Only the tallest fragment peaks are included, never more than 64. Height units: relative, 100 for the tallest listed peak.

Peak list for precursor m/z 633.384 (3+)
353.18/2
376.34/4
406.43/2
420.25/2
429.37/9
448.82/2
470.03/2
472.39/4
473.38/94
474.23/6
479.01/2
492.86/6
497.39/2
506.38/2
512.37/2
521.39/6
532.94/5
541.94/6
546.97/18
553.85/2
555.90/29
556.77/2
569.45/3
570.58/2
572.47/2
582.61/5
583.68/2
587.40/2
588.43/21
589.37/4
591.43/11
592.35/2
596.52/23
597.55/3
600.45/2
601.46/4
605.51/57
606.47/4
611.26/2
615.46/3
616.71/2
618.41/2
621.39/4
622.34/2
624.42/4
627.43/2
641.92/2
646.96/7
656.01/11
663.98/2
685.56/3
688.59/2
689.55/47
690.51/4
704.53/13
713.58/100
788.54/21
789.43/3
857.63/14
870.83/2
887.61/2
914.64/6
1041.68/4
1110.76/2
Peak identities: [(376.34, "y1 +K(+229.16)"), (473.38, "y2 +P"), (588.43, "y3 +D"), (689.55, "y4 +T"), (788.54, "y5 +V"), (492.86, "y7++ +PV"), (1041.68, "y8 +G"), (521.39, "y8++"), (663.98, "y11++ +LGD"), (572.47, "b3 +K(+229.16)TL"), (685.56, "b4 +L"), (857.63, "b6 +GD"), (429.37, "b6++"), (914.64, "b7 +G"), (506.38, "b8++ +P"), (1110.76, "b9 +V"), (555.90, "b9++"), (605.51, "b10++ +V"), (656.01, "b11++ +T"), (713.58, "b12++ +D"), (546.97, "b9-H2O++"), (596.52, "b10-H2O++"), (704.53, "b12-H2O++"), (474.23, "y2 M+1"), (589.37, "y3 M+1"), (690.51, "y4 M+1"), (789.43, "y5 M+1")]
First choice: K(+229.16)TLLGDGPVVTDPK(+229.16) (90%); else (+229.16)-KTLLGDGPVVTDPK(+229.16) (5%)
The peaks do not settle the modification site.
Molecular formula: C80[13C]8H150N18[15N]2O25
Theoretical neutral mass: 1897.1290 Da
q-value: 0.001
Protein match: Rho GDP-dissociation inhibitor 2 (ARHGDIB, P52566)
Organism: Homo sapiens
Observed mass: 1897.130 Da

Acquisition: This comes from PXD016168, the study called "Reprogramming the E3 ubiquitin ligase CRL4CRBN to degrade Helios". This sample is of Homo sapiens origin. Recorded for this sample: run type: fraction series; strain: Jurkat; material: cells; health: T-cell acute lymphoblastic leukemia cell line; time: 4 hours; tmt channels: vehicle (DMSO) x3, ALV1 1 µM, ALV2 1 µM; fraction: 19. The digestion used trypsin. Peptides were fragmented with CID and the spectra were recorded on Orbitrap Fusion Lumos. Fragment masses are of low resolution, good to about 0.5 m/z.